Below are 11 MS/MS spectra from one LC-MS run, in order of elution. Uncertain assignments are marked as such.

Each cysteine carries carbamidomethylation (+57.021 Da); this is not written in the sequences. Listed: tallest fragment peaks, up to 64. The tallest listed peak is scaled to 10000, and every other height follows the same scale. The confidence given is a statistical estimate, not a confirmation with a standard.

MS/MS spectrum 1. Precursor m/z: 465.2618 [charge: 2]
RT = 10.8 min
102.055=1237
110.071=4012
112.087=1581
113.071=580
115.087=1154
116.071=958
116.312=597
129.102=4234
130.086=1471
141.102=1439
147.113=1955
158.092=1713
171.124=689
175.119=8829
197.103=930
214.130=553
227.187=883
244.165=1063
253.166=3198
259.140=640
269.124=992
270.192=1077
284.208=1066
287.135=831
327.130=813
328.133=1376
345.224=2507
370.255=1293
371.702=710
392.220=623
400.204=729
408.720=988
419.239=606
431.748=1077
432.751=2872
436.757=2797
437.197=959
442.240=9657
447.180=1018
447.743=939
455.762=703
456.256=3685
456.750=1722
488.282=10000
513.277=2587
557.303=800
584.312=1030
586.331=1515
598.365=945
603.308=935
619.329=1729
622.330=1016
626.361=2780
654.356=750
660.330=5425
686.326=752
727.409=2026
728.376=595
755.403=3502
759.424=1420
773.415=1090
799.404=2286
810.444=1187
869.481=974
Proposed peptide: IRGDALER, confident, 99%
Chemical formula: C38H68N14O13 | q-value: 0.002 | Source protein: Microfibril-associated glycoprotein 4 (MFAP4, P55083) | Species: Homo sapiens | Neutral mass: 928.509 Da | Termini: one end was not made by the enzyme
Marked peaks: 102.055 is imm E | 112.087 is imm R-NH3 | 158.092 is y_1-NH3 | 175.119 is y_1 | 214.130 is internal RG | 253.166 is b_2-NH3 | 270.192 is b_2 | 287.135 is y_2-NH3 | 400.204 is y_7-NH3++ | 408.720 is y_7++ | 442.240 is b_4 | 456.256 is p-H2O++ | 456.750 is p-NH3++ | 488.282 is y_4 | 513.277 is b_5 | 598.365 is a_6 | 603.308 is y_5 | 626.361 is b_6 | 660.330 is y_6 | 727.409 is a_7 | 755.403 is b_7 | 799.404 is y_7-NH3

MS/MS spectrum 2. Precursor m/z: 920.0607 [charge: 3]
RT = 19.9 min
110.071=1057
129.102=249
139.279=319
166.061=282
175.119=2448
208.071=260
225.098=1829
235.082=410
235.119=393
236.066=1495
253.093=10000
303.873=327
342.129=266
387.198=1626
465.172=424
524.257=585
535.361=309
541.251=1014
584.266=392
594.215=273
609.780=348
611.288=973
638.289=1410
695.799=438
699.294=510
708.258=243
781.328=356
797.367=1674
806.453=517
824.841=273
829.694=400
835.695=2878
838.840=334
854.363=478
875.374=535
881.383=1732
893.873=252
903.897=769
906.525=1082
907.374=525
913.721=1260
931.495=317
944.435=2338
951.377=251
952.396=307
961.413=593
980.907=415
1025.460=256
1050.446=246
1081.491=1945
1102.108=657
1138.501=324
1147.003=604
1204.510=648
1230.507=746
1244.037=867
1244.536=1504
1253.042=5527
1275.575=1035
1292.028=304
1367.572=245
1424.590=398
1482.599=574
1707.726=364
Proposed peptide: DHPDENKDVSTEN(+0.98)GHHFWSHPDR with an M+1 precursor, probable, 90%
Chemical formula: C117H161N37O42 | Source protein: Sarcoplasmic reticulum histidine-rich calcium-binding protein (HRC, P23327) | Species: Homo sapiens | Neutral mass: 2757.160 Da (M+1 peak)
Marked peaks: 110.071 is imm H | 175.119 is y_1 | 225.098 is a_2 | 235.082 is b_2-H2O | 235.119 is internal HP | 253.093 is b_2 | 342.129 is internal PDE | 387.198 is y_3 | 465.172 is b_4 | 524.257 is y_4 | 541.251 is y_8++ | 584.266 is internal PDENK | 594.215 is b_5 | 609.780 is y_9++ | 611.288 is y_5 | 638.289 is y_10++ | 695.799 is y_11++ | 699.294 is internal PDENKD | 708.258 is b_6 | 797.367 is y_6 | 835.695 is y_21+++ | 838.840 is b_15++ | 854.363 is y_14++ | 881.383 is y_22+++ | 903.897 is y_15++ | 907.374 is b_16++ | 913.721 is p-H2O+++ | 944.435 is y_7 | 951.377 is b_8 | 961.413 is y_16++ | 980.907 is b_17++ | 1025.460 is y_17++ | 1050.446 is b_9 | 1081.491 is y_8 | 1147.003 is y_19++ | 1204.510 is y_20++ | 1244.037 is y_21-H2O++ | 1244.536 is y_21-NH3++ | 1253.042 is y_21++ | 1275.575 is y_10 | 1292.028 is b_22++ | 1367.572 is b_12 | 1482.599 is b_13 | 1707.726 is y_14

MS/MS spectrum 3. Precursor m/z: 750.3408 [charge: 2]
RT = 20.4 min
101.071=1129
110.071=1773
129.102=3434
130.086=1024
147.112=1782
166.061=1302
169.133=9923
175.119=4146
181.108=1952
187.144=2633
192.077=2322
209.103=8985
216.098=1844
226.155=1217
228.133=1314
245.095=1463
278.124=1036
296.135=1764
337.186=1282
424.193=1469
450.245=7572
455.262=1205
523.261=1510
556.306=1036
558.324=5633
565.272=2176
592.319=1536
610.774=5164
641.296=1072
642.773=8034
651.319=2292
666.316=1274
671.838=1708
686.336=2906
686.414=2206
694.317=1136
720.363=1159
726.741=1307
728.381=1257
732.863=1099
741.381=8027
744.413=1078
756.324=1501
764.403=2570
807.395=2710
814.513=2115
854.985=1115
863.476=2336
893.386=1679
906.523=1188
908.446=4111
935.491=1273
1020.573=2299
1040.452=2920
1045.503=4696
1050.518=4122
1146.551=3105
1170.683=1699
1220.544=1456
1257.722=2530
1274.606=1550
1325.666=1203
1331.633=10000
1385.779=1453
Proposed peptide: TLPM(+15.99)FHDEEHAR with an M+1 precursor, probable, 90%
Chemical formula: C64H95N19O21S | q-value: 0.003 | Source protein: 60 kDa lysophospholipase (ASPG, Q86U10) | Species: Homo sapiens | Neutral mass: 1498.667 Da (M+1 peak)
Marked peaks: 110.071 is imm H | 175.119 is y_1 | 187.144 is a_2 | 610.774 is y_10-CH4SO++ | 641.296 is y_5 | 642.773 is y_10++ | 756.324 is y_6 | 893.386 is y_7 | 1040.452 is y_8 | 1220.544 is y_10-CH4SO

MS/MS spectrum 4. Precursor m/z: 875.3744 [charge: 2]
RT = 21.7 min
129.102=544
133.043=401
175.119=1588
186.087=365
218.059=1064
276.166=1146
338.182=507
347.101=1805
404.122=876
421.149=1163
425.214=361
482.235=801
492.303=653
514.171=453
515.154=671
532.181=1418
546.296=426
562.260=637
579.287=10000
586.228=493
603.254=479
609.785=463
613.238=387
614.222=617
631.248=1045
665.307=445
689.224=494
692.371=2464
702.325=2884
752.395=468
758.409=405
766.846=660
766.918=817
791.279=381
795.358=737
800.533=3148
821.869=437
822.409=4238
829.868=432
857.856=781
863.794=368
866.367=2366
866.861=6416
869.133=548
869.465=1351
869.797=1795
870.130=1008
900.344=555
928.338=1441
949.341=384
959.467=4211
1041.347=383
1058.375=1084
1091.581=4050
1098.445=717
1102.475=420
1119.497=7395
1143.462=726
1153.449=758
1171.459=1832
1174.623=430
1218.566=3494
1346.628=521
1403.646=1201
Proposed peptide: no reliable match
Neutral mass: 1748.734 Da

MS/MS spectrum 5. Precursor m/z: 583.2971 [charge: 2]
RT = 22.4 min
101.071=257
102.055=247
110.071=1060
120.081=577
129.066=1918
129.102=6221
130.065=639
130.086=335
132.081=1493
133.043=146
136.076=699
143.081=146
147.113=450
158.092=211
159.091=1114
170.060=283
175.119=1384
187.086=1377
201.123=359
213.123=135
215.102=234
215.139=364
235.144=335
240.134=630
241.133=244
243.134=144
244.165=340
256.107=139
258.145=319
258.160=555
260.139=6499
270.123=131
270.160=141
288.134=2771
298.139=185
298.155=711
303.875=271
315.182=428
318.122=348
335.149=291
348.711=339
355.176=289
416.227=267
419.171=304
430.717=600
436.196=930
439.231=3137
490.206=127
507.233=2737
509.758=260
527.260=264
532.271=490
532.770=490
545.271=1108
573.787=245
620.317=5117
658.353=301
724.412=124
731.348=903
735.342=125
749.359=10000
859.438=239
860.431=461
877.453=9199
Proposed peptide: TWKELATCR with an M+1 precursor, confident, 99%
Chemical formula: C50H81N15O15S | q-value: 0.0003 | Source protein: Myosin light chain kinase, smooth muscle (MYLK, Q15746) | Species: Homo sapiens | Neutral mass: 1164.580 Da (M+1 peak)
Marked peaks: 102.055 is imm E | 133.043 is imm C(cam) | 158.092 is y_1-NH3 | 159.091 is imm W | 175.119 is y_1 | 215.139 is internal EL-CO | 240.134 is internal KE-H2O | 243.134 is internal EL | 258.145 is internal KE | 260.139 is a_2 | 270.123 is b_2-H2O | 288.134 is b_2 | 315.182 is internal WK | 318.122 is y_2-NH3 | 335.149 is y_2 | 416.227 is b_3 | 419.171 is y_3-NH3 | 430.717 is y_7-NH3++ | 436.196 is y_3 | 439.231 is y_7++ | 490.206 is y_4-NH3 | 507.233 is y_4 | 527.260 is b_4-H2O | 532.271 is y_8++ | 532.770 is y_8++ isotope | 545.271 is b_4 | 573.787 is p-H2O++ | 620.317 is y_5 | 658.353 is b_5 | 731.348 is y_6-H2O | 749.359 is y_6 | 859.438 is y_7-H2O | 860.431 is y_7-NH3 | 877.453 is y_7

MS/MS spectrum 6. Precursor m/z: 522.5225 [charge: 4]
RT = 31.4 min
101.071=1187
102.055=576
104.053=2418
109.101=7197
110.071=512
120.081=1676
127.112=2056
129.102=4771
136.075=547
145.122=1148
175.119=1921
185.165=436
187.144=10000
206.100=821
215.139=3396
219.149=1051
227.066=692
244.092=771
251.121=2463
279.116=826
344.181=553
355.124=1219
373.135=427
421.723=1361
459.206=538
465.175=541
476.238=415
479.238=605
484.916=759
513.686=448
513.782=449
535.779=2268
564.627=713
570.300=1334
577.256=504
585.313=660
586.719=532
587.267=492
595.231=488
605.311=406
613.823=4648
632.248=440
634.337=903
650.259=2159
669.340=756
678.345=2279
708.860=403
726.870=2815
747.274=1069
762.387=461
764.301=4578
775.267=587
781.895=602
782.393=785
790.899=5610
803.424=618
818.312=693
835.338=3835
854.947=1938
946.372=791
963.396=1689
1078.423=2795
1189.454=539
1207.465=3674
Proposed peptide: MFVKGAPEGVIDRCTHIR with an M+1 precursor, confident, 99%
Chemical formula: C90H148N28O25S2 | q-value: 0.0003 | Source protein: Sarcoplasmic/endoplasmic reticulum calcium ATPase 2 (ATP2A2, P16615) | Species: Homo sapiens | Neutral mass: 2086.061 Da (M+1 peak)
Marked peaks: 102.055 is imm E | 104.053 is imm M | 110.071 is imm H | 120.081 is imm F | 175.119 is y_1 | 251.121 is a_2 | 279.116 is b_2 | 421.723 is y_6++ | 479.238 is y_7++ | 484.916 is y_12+++ | 535.779 is y_8++ | 570.300 is y_15+++ | 585.313 is y_9++ | 605.311 is y_10-NH3++ | 613.823 is y_10++ | 634.337 is b_6 | 669.340 is y_11-H2O++ | 678.345 is y_11++ | 726.870 is y_12++ | 762.387 is y_13++ | 781.895 is y_14-H2O++ | 782.393 is y_14-NH3++ | 790.899 is y_14++ | 854.947 is y_15++

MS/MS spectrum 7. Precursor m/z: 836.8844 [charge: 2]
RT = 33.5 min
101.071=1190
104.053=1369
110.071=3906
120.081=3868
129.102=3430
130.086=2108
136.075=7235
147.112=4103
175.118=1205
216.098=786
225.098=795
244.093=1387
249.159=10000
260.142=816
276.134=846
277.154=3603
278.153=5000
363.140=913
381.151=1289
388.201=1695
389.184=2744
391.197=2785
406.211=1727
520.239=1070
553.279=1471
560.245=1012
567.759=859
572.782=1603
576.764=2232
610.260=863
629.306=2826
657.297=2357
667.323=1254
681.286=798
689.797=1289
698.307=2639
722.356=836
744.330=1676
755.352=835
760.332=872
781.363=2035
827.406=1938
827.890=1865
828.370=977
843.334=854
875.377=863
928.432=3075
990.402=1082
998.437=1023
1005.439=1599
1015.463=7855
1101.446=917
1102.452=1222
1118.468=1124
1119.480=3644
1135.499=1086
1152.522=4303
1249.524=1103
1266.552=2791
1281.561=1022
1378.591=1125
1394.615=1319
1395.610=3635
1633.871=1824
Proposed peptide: YINEHSFNNFQMK with an M+1 precursor, confident, 99%
Chemical formula: C75H106N20O22S | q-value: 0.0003 | Source protein: Adenylate cyclase type 5 (ADCY5, O95622) | Species: Homo sapiens | Neutral mass: 1671.754 Da (M+1 peak)
Marked peaks: 101.071 is imm Q | 104.053 is imm M | 110.071 is imm H | 120.081 is imm F | 129.102 is y_1-H2O | 130.086 is y_1-NH3 | 136.075 is imm Y | 147.112 is y_1 | 216.098 is internal NE-CO | 225.098 is internal HS | 244.093 is internal NE | 249.159 is a_2 | 260.142 is y_2-H2O | 276.134 is internal FQ | 277.154 is b_2 | 278.153 is y_2 | 363.140 is internal NEH-H2O | 381.151 is internal NEH | 388.201 is y_3-H2O | 389.184 is y_3-NH3 | 391.197 is b_3 | 406.211 is y_3 | 520.239 is b_4 | 553.279 is y_4 | 560.245 is b_9++ | 567.759 is y_9-H2O++ | 576.764 is y_9++ | 629.306 is a_5 | 657.297 is b_5 | 667.323 is y_5 | 689.797 is y_11-NH3++ | 698.307 is y_11++ | 744.330 is b_6 | 781.363 is y_6 | 928.432 is y_7 | 998.437 is y_8-NH3 | 1005.439 is b_8 | 1015.463 is y_8 | 1102.452 is b_9-NH3 | 1119.480 is b_9 | 1135.499 is y_9-NH3 | 1152.522 is y_9 | 1249.524 is b_10-NH3 | 1266.552 is b_10 | 1281.561 is y_10 | 1378.591 is y_11-NH3 | 1394.615 is b_11 | 1395.610 is y_11

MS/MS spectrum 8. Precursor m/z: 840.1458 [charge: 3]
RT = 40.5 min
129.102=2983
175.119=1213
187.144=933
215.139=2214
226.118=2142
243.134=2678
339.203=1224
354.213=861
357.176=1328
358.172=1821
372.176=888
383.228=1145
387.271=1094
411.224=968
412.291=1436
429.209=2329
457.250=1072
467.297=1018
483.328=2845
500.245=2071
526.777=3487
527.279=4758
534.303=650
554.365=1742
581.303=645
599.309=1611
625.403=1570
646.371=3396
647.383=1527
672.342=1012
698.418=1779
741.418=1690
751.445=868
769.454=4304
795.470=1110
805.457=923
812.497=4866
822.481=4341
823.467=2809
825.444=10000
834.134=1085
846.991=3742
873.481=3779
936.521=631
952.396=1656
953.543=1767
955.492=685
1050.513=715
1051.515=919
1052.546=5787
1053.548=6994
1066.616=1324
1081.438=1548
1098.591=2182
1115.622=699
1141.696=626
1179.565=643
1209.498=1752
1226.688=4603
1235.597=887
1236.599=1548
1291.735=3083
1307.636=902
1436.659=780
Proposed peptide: TLYRIPEPQKPQLKPPEDIVR with an M+1 precursor, confident, 99%
Chemical formula: C115H189N31O32 | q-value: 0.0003 | Source protein: Tight junction protein 1 (TJP1, Q07157) | Species: Homo sapiens | Neutral mass: 2517.416 Da (M+1 peak)
Marked peaks: 175.119 is y_1 | 187.144 is a_2 | 215.139 is b_2 | 339.203 is internal PQL | 354.213 is internal PQK | 387.271 is y_3 | 467.297 is internal KPQL | 534.303 is b_4 | 646.371 is y_11++ | 647.383 is b_5 | 825.444 is y_7 | 834.134 is p-NH3+++ | 846.991 is b_14++ | 873.481 is b_7 | 936.521 is y_8-NH3 | 953.543 is y_8 | 1066.616 is y_9 | 1098.591 is b_9 | 1226.688 is b_10 | 1291.735 is y_11

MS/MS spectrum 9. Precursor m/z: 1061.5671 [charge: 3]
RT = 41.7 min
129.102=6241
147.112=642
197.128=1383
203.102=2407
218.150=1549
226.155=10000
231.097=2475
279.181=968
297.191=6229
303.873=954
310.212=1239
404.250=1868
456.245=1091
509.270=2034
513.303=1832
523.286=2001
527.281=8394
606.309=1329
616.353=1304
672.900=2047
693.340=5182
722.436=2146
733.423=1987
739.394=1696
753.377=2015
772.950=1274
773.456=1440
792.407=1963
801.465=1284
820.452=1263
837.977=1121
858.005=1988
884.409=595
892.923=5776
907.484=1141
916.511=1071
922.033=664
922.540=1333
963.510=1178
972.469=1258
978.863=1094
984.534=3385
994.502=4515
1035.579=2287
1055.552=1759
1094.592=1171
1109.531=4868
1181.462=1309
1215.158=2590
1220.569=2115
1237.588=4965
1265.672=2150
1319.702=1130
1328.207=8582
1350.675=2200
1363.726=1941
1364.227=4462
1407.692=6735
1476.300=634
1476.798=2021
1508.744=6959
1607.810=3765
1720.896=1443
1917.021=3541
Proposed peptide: TEPKAPEPISSKPVIVTGLQDTTVSSDSVAK with an M+1 precursor, confident, 99%
Chemical formula: C138H233N35O50 | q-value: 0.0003 | Source protein: Titin (TTN, Q8WZ42) | Species: Homo sapiens | Neutral mass: 3181.679 Da (M+1 peak)
Marked peaks: 129.102 is y_1-H2O | 147.112 is y_1 | 197.128 is internal PV | 203.102 is a_2 | 218.150 is y_2 | 226.155 is internal PK | 231.097 is b_2 | 297.191 is internal PKA | 310.212 is internal PVI | 404.250 is y_4 | 456.245 is b_4 | 509.270 is b_5-H2O | 513.303 is internal PISSK | 523.286 is internal PKAPE | 527.281 is b_5 | 606.309 is y_6 | 693.340 is y_7 | 753.377 is b_7 | 792.407 is y_8 | 916.511 is b_18++ | 963.510 is b_9 | 984.534 is y_29+++ | 994.502 is y_10 | 1055.552 is p-NH3+++ | 1094.592 is b_21++ | 1109.531 is y_11 | 1215.158 is y_24++ | 1220.569 is y_12-NH3 | 1237.588 is y_12 | 1265.672 is b_12 | 1319.702 is y_26-NH3++ | 1328.207 is y_26++ | 1350.675 is y_13 | 1363.726 is y_27++ | 1364.227 is y_27++ isotope | 1407.692 is y_14 | 1476.300 is y_29++ | 1476.798 is y_29++ isotope | 1508.744 is y_15 | 1607.810 is y_16 | 1720.896 is y_17 | 1917.021 is y_19

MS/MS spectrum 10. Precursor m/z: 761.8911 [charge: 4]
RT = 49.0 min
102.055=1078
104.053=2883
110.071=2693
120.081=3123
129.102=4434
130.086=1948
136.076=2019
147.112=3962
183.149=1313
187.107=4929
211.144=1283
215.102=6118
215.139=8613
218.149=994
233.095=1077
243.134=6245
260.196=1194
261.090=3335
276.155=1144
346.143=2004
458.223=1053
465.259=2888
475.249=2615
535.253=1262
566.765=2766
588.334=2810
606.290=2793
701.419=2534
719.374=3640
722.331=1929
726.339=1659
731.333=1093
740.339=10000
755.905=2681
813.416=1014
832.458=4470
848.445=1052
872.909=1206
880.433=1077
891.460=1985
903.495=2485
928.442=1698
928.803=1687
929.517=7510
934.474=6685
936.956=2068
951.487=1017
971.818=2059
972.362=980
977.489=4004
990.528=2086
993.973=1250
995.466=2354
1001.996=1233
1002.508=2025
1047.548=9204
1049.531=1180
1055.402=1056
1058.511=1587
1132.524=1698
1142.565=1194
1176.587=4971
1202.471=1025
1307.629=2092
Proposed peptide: LEEEGDRVITYLDHSTQKPLIACVEK with an M+1 precursor, confident, 99%
Chemical formula: C132H215N35O45S | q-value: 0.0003 | Source protein: Cullin-4A (CUL4A, Q13619) | Species: Homo sapiens | Neutral mass: 3043.535 Da (M+1 peak)
Marked peaks: 102.055 is imm E | 110.071 is imm H | 129.102 is y_1-H2O | 130.086 is y_1-NH3 | 136.076 is imm Y | 147.112 is y_1 | 183.149 is internal PL-CO | 211.144 is internal PL | 215.139 is a_2 | 243.134 is b_2 | 276.155 is y_2 | 465.259 is y_8++ | 535.253 is y_4 | 606.290 is y_5 | 719.374 is y_6 | 755.905 is y_13++ | 813.416 is y_14++ | 832.458 is y_7 | 848.445 is y_22+++ | 891.460 is y_23+++ | 928.442 is b_8 | 929.517 is y_8 | 934.474 is y_24+++ | 951.487 is y_16++ | 977.489 is y_25+++ | 993.973 is b_17++ | 1142.565 is b_10

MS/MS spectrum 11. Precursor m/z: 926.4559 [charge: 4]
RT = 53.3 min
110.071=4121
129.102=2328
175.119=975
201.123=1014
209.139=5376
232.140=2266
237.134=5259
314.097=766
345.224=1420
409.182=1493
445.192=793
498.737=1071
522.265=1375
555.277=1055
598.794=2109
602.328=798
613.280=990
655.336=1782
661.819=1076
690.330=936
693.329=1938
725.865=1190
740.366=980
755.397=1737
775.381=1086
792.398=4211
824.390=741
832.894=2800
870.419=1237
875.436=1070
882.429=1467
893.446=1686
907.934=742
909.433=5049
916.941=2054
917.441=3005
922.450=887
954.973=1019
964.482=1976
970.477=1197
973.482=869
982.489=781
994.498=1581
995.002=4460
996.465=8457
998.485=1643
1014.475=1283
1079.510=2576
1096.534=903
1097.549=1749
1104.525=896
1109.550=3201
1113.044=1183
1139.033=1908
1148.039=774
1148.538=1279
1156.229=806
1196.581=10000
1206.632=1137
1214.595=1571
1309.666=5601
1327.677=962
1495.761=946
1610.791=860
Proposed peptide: unassigned
Neutral mass: 3701.794 Da

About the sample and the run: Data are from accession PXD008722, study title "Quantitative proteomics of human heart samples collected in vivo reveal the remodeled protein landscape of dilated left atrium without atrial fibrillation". Biological source: Homo sapiens. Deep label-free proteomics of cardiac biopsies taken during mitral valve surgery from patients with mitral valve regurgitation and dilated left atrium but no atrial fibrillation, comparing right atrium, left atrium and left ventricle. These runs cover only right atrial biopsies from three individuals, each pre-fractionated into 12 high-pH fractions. Experimental condition: material: right atrium biopsy; clinical group: mitral valve regurgitation; fraction: 2. The proteins had been digested by trypsin. Spectra were recorded on Q Exactive using HCD fragmentation.